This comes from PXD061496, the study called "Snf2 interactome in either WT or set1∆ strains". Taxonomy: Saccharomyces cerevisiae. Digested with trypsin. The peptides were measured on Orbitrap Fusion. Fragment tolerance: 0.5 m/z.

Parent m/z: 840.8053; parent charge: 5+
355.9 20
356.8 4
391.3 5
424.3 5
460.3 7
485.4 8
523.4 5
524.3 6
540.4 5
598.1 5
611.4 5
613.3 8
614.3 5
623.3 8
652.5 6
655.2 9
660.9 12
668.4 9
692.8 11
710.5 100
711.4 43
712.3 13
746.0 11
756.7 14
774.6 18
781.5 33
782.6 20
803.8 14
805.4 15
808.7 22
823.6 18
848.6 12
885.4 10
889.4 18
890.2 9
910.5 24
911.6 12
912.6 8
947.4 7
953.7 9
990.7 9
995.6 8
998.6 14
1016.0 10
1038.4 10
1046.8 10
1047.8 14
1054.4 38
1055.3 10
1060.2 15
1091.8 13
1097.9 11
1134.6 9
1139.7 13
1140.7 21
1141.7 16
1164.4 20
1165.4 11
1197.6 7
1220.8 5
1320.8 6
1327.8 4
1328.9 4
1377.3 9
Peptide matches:
#1 N[Deamidated]PFNKPNIETGENHN[Deamidated]GQSISNENDVKPISIEAPQFYR (confidence 20%)
#2 NPFN[Deamidated]KPNIETGENHN[Deamidated]GQSISNENDVKPISIEAPQFYR (confidence 10%)
#3 NPFNKPN[Deamidated]IETGENHN[Deamidated]GQSISNENDVKPISIEAPQFYR (confidence 10%)
#4 N[Deamidated]PFNKPNIETGENHNGQSISNEN[Deamidated]DVKPISIEAPQFYR (confidence 5%)
#5 something else (confidence 55%)
These differ only in where the modification sits.
Observed mass: 4198.990 Da
Marked peaks (best match): 355.9 [y5++], 391.3 [y6++], 485.4 [y3+], 613.3 [y4+], 660.9 [y11++], 710.5 [y5+], 711.4 [y5+ iso1], 774.6 [y13++], 781.5 [y6+], 782.6 [y6+ iso1], 885.4 [b24+++], 910.5 [y7+], 911.6 [y7+ iso1], 953.7 [y16++ or y25+++], 1047.8 [b19++], 1054.4 [y18++], 1060.2 [b29+++], 1097.9 [b30+++], 1140.7 [b31+++], 1320.8 [y11+]